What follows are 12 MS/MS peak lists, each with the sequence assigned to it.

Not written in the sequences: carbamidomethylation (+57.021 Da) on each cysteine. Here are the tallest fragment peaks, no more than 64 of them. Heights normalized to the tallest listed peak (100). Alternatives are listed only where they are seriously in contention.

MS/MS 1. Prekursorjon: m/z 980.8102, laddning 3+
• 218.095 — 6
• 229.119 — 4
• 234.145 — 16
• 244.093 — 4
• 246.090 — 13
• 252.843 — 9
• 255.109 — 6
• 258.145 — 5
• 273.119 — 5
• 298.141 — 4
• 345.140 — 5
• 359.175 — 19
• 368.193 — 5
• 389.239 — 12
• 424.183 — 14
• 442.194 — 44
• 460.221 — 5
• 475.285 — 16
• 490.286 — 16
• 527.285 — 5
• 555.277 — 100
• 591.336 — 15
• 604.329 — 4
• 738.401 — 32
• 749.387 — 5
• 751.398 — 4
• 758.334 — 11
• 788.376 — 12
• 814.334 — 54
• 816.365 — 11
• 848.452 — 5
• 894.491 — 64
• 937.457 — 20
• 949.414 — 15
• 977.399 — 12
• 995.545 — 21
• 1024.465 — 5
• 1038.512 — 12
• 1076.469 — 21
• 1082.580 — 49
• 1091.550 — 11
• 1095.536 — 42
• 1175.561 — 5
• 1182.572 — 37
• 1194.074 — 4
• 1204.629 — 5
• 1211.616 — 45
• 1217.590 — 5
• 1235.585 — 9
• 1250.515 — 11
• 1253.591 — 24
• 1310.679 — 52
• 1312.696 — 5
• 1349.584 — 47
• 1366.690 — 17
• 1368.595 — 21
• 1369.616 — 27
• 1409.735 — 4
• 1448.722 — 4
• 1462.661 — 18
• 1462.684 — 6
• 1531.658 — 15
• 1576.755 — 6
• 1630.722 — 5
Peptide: DPTQIPWGETGADYVVESTGVFTTLEK [99%]
Modified residues: none
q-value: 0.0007
Protein match: Glyceraldehyde-3-phosphate dehydrogenase (NEMVEDRAFT_v1g243086, A7S5Y2)
Taxon: Nematostella vectensis
Labelled peaks:
389.239,y3
490.286,y4
591.336,y5
738.401,y6
894.491,y8
995.545,y9
1082.580,y10
1211.616,y11
1310.679,y12
1409.735,y13
442.194,b4
555.277,b5
1024.465,b9
1253.591,b12
1368.595,b13
1531.658,b14
1630.722,b15
258.145,y2-H2O
424.183,b4-H2O
1235.585,b12-H2O
527.285,a5
229.119,internal VE
244.093,internal GAD
345.140,internal GETG

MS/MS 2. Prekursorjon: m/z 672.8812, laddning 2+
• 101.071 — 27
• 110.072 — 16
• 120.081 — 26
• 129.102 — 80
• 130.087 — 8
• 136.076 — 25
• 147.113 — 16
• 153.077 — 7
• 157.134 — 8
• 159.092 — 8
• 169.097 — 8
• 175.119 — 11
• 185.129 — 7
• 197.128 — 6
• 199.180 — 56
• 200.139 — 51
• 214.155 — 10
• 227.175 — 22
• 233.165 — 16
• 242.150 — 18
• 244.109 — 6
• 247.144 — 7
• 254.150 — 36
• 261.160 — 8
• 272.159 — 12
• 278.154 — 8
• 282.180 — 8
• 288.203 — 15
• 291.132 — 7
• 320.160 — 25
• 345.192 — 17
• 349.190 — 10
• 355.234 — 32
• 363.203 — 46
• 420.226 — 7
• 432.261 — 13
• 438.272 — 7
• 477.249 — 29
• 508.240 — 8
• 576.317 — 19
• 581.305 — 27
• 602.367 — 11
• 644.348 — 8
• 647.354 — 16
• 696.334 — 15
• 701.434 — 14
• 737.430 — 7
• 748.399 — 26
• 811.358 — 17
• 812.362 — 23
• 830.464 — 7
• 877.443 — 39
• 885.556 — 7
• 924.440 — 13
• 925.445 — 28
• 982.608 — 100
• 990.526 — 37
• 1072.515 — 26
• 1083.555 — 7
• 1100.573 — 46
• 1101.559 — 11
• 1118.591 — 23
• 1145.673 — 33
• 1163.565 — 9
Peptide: IIQLETAVGAAMK [99%]
Modified residues: none
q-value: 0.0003
Protein match: UTP--glucose-1-phosphate uridylyltransferase (NEMVEDRAFT_v1g178554, A7RIW3)
Taxon: Nematostella vectensis
Labelled peaks:
147.113,y1
278.154,y2
349.190,y3
420.226,y4
477.249,y5
576.317,y6
647.354,y7
748.399,y8
877.443,y9
990.526,y10
1118.591,y11
227.175,b2
355.234,b3
129.102,y1-H2O
130.087,y1-NH3
1100.573,y11-H2O
1101.559,y11-NH3
199.180,a2
254.150,internal TAV-H2O
272.159,internal TAV
101.071,immonium Q

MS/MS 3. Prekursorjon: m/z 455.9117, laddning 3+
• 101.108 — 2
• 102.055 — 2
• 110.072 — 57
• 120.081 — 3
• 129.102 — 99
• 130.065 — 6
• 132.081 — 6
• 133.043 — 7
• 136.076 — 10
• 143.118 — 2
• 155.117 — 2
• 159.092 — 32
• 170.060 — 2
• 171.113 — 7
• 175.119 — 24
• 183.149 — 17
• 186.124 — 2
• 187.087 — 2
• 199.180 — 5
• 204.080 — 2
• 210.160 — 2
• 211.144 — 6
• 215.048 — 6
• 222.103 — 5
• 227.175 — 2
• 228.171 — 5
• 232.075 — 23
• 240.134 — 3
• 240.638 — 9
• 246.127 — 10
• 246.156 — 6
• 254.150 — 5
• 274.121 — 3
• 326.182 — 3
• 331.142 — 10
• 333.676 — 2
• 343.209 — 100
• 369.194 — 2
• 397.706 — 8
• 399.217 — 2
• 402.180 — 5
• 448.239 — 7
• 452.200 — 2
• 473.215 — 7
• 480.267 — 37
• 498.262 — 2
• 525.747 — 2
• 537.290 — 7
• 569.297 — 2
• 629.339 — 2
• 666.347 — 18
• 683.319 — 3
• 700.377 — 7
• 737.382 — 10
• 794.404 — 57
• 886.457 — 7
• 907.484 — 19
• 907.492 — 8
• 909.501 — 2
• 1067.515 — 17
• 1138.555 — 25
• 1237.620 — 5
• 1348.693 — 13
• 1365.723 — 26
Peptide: KVACIGAWHPAR [99%]
Modified residues: only the fixed ones
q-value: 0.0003
Labelled peaks:
175.119,y1
246.156,y2
343.209,y3
480.267,y4
240.638,y4(2+)
666.347,y5
333.676,y5(2+)
737.382,y6
369.194,y6(2+)
794.404,y7
397.706,y7(2+)
907.492,y8
1067.515,y9
1138.555,y10
1237.620,y11
228.171,b2
629.339,b6
700.377,b7
886.457,b8
326.182,y3-NH3
525.747,y9-NH3(2+)
210.160,b2-H2O
211.144,b2-NH3
101.108,a1
1365.723,parent
143.118,internal VA-CO
171.113,internal VA
204.080,internal AC-CO
232.075,internal AC
246.127,internal CI-CO
274.121,internal CI
331.142,internal VAC
402.180,internal ACIG
452.200,internal GAWH
110.072,immonium H
133.043,immonium C(cam)
159.092,immonium W

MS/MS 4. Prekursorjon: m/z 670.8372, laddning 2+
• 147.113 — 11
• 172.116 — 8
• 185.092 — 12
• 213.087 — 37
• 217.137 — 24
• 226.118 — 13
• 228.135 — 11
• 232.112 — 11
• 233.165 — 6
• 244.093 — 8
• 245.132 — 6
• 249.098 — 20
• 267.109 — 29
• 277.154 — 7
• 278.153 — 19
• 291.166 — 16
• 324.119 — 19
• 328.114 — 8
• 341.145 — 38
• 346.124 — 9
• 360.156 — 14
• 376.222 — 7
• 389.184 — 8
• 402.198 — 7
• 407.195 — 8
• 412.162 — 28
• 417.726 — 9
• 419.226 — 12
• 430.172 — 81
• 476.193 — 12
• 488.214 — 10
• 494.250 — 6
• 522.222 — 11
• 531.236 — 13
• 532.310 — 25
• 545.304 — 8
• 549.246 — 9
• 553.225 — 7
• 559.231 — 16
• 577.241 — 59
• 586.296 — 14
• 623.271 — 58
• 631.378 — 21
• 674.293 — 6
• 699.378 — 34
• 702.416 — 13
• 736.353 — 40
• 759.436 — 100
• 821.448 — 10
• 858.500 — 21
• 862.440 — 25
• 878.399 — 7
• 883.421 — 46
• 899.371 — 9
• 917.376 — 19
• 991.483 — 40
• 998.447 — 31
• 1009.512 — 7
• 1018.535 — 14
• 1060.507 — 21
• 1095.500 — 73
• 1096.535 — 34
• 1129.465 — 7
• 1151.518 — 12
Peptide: MISGMYLGELAR [90%]
Modified residues: none
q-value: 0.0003
Protein match: Phosphotransferase (NEMVEDRAFT_v1g229061, A7RZJ9)
Taxon: Nematostella vectensis
Labelled peaks:
545.304,y5
821.448,y7
1009.512,y9
1096.535,y10
245.132,b2
389.184,b4
217.137,a2

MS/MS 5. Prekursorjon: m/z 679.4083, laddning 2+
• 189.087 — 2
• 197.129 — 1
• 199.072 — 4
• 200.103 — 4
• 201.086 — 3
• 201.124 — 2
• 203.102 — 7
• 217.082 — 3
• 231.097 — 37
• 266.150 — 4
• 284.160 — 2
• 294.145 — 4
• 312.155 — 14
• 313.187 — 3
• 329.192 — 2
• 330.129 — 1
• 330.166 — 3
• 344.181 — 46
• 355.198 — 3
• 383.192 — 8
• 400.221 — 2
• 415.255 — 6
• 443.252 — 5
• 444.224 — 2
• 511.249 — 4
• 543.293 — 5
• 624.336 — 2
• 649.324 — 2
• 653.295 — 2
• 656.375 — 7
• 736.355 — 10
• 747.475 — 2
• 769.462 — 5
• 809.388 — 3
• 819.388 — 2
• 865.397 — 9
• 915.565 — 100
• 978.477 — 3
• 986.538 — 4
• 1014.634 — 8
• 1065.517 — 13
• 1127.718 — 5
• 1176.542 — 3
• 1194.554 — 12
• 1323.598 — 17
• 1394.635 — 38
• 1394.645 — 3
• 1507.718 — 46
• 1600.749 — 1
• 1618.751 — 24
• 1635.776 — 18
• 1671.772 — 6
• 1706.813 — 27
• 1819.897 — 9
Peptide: TELVPAFQVLLK [90%]
Modified residues: none
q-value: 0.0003
Protein match: Phosphatase PP2A regulatory subunit A/Splicing factor 3B subunit 1-like HEAT repeat domain-containing protein (NEMVEDRAFT_v1g237453, A7SRI7)
Taxon: Nematostella vectensis
Labelled peaks:
747.475,y6
915.565,y8
1014.634,y9
1127.718,y10
231.097,b2
344.181,b3
443.252,b4
203.102,a2
415.255,a4
444.224,internal PAFQ
543.293,internal PAFQV
656.375,internal PAFQVL

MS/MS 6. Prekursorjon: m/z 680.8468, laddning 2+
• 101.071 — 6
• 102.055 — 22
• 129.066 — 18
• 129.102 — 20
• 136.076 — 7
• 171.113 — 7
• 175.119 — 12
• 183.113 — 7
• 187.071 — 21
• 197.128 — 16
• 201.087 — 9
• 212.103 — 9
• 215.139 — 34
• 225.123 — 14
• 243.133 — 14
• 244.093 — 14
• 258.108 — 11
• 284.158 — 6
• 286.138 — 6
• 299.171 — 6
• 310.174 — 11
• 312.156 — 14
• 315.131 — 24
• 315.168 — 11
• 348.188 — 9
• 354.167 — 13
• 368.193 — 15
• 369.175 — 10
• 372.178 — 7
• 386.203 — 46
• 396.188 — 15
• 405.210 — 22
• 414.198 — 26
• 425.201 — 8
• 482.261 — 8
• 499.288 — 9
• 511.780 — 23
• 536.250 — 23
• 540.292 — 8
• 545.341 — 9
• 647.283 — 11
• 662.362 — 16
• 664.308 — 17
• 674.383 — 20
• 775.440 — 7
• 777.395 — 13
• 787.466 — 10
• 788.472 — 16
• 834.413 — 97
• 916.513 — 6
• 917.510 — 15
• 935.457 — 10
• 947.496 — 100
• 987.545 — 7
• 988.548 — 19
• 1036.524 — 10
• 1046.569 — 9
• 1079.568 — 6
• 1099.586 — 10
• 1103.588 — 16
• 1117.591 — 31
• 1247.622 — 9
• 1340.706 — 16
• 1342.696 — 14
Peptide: AGEGVIGLQMGSNK [99%]
Modified residues: none
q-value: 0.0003
Labelled peaks:
348.188,y3
405.210,y4
536.250,y5
664.308,y6
777.395,y7
834.413,y8
947.496,y9
1046.569,y10
1103.588,y11
129.066,b2
258.108,b3
315.131,b4
414.198,b5
129.102,y1-H2O
647.283,y6-NH3
396.188,b5-H2O
101.071,a2
386.203,a5
244.093,internal GEG
286.138,internal EGV
299.171,internal GLQ
102.055,immonium E

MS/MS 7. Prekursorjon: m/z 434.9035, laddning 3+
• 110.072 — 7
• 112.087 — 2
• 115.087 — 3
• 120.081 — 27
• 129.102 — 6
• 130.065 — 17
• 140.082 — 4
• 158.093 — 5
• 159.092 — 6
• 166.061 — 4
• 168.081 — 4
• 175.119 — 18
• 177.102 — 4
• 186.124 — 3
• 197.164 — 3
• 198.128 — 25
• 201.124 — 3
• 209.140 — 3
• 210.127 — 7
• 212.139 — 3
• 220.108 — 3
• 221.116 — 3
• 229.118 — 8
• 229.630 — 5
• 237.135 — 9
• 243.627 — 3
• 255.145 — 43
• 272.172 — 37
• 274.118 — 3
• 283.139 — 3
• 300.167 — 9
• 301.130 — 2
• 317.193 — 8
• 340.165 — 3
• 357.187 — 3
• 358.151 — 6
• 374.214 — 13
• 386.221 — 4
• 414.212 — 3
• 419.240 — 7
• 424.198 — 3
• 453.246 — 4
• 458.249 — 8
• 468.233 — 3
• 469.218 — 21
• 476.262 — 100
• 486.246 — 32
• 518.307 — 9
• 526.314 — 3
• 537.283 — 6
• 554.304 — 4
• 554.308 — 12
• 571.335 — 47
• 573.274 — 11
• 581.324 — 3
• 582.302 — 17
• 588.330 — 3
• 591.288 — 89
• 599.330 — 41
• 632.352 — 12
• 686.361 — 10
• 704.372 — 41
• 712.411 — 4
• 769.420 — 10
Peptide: KGNWLLDGFPR [99%]
Modified residues: none
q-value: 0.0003
Protein match: GTP:AMP phosphotransferase, mitochondrial (NEMVEDRAFT_v1g184404, A7S170)
Taxon: Nematostella vectensis
Labelled peaks:
175.119,y1
272.172,y2
419.240,y3
476.262,y4
591.288,y5
704.372,y6
186.124,b2
300.167,b3
486.246,b4
243.627,b4(2+)
599.330,b5
712.411,b6
158.093,y1-NH3
255.145,y2-NH3
458.249,y4-H2O
573.274,y5-H2O
686.361,y6-H2O
283.139,b3-NH3
468.233,b4-H2O
469.218,b4-NH3
581.324,b5-H2O
582.302,b5-NH3
571.335,a5
201.124,internal LD-CO
229.118,internal LD
301.130,internal NW
358.151,internal GNW
414.212,internal NWL
112.087,immonium R-NH3
120.081,immonium F
159.092,immonium W

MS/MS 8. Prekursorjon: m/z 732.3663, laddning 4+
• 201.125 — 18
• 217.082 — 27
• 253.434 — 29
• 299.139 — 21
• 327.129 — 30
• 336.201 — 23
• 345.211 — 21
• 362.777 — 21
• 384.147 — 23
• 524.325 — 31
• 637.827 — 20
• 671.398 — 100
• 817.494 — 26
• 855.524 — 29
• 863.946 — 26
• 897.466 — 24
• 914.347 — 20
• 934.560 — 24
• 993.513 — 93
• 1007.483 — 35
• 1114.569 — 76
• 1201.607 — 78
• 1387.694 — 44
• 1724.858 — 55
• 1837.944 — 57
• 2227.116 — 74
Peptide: GASEGQGLGNAFLSHIWACDAIFHLVR [90%]
Modified residues: only the fixed ones
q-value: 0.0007
Protein match: Obg-like ATPase 1 (NEMVEDRAFT_v1g164749, A7S018)
Taxon: Nematostella vectensis
Labelled peaks:
524.325,y4
671.398,y5
336.201,y5(2+)
855.524,y7
1201.607,y10
1387.694,y11
1724.858,y14
1837.944,y15
2227.116,y19
327.129,b4-H2O
384.147,b5-H2O
217.082,internal SE

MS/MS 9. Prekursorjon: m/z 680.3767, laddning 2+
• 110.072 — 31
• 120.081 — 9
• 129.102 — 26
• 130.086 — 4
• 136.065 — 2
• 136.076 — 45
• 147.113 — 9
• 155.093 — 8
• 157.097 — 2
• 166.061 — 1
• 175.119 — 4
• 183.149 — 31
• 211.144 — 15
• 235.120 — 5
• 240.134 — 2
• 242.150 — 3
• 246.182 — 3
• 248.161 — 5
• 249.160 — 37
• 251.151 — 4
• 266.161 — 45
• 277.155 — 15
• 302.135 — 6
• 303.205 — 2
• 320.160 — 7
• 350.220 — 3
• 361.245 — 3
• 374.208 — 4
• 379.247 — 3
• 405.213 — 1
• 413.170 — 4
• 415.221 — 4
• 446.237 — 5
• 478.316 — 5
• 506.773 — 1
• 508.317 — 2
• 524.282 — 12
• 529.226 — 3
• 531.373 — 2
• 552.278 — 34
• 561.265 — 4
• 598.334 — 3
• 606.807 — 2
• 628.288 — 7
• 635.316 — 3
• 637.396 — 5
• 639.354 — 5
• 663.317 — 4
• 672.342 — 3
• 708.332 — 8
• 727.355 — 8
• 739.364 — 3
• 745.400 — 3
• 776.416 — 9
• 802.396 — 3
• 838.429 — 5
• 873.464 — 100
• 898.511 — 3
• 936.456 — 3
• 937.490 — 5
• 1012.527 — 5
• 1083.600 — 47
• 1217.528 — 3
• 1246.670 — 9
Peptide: IYPLPHMYVVK [99%]
Modified residues: none
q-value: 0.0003
Protein match: Succinate dehydrogenase [ubiquinone] iron-sulfur subunit, mitochondrial (NEMVEDRAFT_v1g181975, A7RU24)
Taxon: Nematostella vectensis
Labelled peaks:
147.113,y1
246.182,y2
508.317,y4
639.354,y5
776.416,y6
873.464,y7
1083.600,y9
1246.670,y10
277.155,b2
374.208,b3
129.102,y1-H2O
130.086,y1-NH3
249.160,a2
183.149,internal PL-CO
211.144,internal PL
235.120,internal PH
529.226,internal PHMY
628.288,internal PHMYV
727.355,internal PHMYVV
739.364,internal PLPHMY
110.072,immonium H
136.076,immonium Y

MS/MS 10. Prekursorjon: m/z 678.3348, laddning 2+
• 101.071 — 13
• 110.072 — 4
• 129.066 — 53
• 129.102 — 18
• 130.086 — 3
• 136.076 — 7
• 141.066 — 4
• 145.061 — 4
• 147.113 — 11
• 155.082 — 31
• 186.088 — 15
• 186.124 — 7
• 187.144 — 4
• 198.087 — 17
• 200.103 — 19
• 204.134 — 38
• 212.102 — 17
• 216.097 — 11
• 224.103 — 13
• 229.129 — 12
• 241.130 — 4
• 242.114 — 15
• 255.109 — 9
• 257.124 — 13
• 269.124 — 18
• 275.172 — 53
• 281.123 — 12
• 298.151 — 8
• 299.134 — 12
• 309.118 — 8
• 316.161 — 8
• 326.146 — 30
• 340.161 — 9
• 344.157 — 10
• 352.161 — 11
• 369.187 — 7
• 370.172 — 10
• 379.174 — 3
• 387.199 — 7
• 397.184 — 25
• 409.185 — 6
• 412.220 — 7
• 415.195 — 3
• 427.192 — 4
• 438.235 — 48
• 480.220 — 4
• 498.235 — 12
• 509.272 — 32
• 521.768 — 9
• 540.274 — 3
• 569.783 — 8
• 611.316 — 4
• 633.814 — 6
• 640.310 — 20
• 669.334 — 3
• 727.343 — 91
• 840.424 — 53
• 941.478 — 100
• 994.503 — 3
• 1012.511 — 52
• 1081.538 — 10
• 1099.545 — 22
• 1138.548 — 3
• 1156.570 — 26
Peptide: AGAGSATLSMAYAGK [99%]
Modified residues: none
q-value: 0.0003
Labelled peaks:
147.113,y1
204.134,y2
275.172,y3
438.235,y4
509.272,y5
640.310,y6
727.343,y7
840.424,y8
941.478,y9
1012.511,y10
1099.545,y11
1156.570,y12
129.066,b2
200.103,b3
257.124,b4
344.157,b5
415.195,b6
129.102,y1-H2O
130.086,y1-NH3
186.124,y2-H2O
994.503,y10-H2O
1081.538,y11-H2O
1138.548,y12-H2O
569.783,y12-H2O(2+)
633.814,y14-H2O(2+)
326.146,b5-H2O
397.184,b6-H2O
498.235,b7-H2O
611.316,b8-H2O
101.071,a2
229.129,a4
316.161,a5
387.199,a6
669.334,parent-H2O(2+)
145.061,internal GS
186.088,internal GAG
198.087,internal AGS-H2O
216.097,internal AGS
136.076,immonium Y

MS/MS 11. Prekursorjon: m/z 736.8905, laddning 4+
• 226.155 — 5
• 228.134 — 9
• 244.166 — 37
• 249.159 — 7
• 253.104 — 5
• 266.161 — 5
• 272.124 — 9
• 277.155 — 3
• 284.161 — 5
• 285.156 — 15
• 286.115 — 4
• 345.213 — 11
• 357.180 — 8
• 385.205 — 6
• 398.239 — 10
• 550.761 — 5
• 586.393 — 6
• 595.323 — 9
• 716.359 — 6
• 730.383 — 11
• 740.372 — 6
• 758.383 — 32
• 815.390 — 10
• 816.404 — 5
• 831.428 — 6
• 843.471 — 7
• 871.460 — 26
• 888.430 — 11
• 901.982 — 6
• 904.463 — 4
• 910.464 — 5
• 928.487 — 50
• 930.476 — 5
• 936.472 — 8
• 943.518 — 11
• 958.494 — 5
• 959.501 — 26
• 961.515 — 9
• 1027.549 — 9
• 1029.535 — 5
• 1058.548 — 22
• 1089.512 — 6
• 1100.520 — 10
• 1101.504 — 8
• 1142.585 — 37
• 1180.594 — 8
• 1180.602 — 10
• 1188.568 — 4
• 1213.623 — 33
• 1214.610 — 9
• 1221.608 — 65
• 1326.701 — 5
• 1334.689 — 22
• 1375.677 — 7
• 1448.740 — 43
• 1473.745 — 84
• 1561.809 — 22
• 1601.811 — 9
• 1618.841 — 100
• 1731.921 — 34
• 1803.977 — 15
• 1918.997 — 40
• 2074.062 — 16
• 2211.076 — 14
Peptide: KHTDLYLGVDALGLNIYDQNDKLTPK [99%]
Modified residues: none
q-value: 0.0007
Protein match: FERM domain-containing protein (NEMVEDRAFT_v1g247943, A7SXF9)
Taxon: Nematostella vectensis
Labelled peaks:
244.166,y2
345.213,y3
586.393,y5
943.518,y8
1058.548,y9
1221.608,y10
1334.689,y11
1448.740,y12
1561.809,y13
1618.841,y14
1731.921,y15
901.982,y16(2+)
959.501,y17(2+)
2074.062,y19
266.161,b2
595.323,b5
758.383,b6
871.460,b7
928.487,b8
1027.549,b9
1142.585,b10
1213.623,b11
1326.701,b12
226.155,y2-H2O
716.359,y12-NH3(2+)
1601.811,y14-NH3
740.372,b6-H2O
910.464,b8-H2O
730.383,a6
843.471,a7
228.134,internal LN
249.159,internal LY-CO
272.124,internal GVD
277.155,internal LY
285.156,internal GLN
385.205,internal LGVD
398.239,internal LGLN

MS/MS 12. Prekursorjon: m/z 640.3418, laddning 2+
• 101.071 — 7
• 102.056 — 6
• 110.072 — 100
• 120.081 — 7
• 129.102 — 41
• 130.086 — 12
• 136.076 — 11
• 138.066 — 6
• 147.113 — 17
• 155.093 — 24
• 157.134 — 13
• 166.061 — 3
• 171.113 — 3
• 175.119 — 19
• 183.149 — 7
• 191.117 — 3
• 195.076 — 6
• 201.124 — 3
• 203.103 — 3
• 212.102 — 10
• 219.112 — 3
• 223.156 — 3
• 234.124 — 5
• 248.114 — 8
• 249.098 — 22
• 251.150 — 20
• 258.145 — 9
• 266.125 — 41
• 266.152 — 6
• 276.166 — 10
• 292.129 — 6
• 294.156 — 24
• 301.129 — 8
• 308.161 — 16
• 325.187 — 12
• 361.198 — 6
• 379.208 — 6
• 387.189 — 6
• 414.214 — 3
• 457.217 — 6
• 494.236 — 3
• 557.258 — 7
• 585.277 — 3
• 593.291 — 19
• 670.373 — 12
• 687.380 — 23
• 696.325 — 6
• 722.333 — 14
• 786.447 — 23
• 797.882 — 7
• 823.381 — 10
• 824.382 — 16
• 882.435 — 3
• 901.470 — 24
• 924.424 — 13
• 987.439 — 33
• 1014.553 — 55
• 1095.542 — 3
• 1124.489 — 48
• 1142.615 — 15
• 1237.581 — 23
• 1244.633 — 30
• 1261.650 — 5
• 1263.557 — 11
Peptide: HQIDVGAGVIDR [99%]
Modified residues: none
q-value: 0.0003
Protein match: Deoxyuridine 5'-triphosphate nucleotidohydrolase (NEMVEDRAFT_v1g239804, A7RPL3)
Taxon: Nematostella vectensis
Labelled peaks:
175.119,y1
687.380,y7
786.447,y8
901.470,y9
1014.553,y10
1142.615,y11
266.125,b2
379.208,b3
494.236,b4
248.114,b2-H2O
249.098,b2-NH3
361.198,b3-H2O
101.071,immonium Q
110.072,immonium H

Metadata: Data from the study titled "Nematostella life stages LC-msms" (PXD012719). The analysed material came from Nematostella vectensis. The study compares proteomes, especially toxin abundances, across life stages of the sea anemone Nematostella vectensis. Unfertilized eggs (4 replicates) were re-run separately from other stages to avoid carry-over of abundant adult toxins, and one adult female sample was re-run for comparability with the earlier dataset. Peptides were produced with trypsin as the protease. These spectra were measured on Q Exactive. Peaks come from MaxQuant's processed lists, in which most multiply charged fragments are given as 1+.